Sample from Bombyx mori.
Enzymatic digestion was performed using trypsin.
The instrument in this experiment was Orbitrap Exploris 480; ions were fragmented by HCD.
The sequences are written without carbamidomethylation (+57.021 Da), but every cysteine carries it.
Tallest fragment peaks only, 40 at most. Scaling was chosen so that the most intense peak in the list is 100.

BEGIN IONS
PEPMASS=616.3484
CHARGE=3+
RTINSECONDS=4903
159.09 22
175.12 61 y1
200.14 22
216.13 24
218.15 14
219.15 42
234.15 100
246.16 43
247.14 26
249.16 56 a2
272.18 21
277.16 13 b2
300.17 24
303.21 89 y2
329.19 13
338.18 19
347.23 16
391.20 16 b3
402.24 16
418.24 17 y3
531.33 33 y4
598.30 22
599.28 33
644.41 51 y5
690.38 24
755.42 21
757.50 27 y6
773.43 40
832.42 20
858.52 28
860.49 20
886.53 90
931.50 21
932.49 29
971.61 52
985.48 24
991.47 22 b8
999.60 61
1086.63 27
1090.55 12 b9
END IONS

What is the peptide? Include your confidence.
YINIKEDDVLLIDKR
Probability correct: 0.99

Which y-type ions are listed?
y1, y2, y3, y4, y5 and y6.